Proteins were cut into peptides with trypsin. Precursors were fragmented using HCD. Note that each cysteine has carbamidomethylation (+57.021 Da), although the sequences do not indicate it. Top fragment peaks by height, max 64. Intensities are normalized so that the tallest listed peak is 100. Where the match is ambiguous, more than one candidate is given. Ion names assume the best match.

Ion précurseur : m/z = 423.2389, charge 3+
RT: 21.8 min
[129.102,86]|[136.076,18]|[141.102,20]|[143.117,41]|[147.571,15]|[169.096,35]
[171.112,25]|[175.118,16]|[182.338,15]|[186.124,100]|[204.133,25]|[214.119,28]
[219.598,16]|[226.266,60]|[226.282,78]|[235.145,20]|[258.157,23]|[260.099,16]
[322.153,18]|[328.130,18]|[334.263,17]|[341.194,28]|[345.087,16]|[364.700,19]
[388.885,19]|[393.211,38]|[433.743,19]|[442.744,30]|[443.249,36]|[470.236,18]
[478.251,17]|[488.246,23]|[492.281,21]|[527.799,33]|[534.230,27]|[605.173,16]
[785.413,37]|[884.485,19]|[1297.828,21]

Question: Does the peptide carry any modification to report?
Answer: No, none.

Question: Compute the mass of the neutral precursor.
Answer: 1266.695 Da; that is (m/z − 1.00728) times 3.

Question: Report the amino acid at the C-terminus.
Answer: K = lysine.

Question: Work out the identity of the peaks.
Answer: {"y2": 204.133, "y3": 341.194, "y4": 478.251, "y6(2+)": 364.700, "y7": 785.413, "y7(2+)": 393.211, "y8": 884.485, "y8(2+)": 442.744, "y9(2+)": 492.281, "y10(2+)": 527.799, "b2": 214.119, "y1-H2O": 129.102, "a2": 186.124}

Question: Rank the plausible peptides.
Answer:
1. NVAVVGHLHHGK	0.99

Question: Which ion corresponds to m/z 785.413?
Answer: That's y7 at m/z 785.413, in other words the last 7 residues (GHLHHGK), charge 1+.

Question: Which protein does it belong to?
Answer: Elongation factor Tu, chloroplastic (CHLRE_17g737250v5, A8JCA8, Chlamydomonas reinhardtii), residues 139 to 150.

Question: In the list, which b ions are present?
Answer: b2.

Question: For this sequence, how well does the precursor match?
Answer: Calculated m/z 423.2388 implies an error of +0.3 ppm.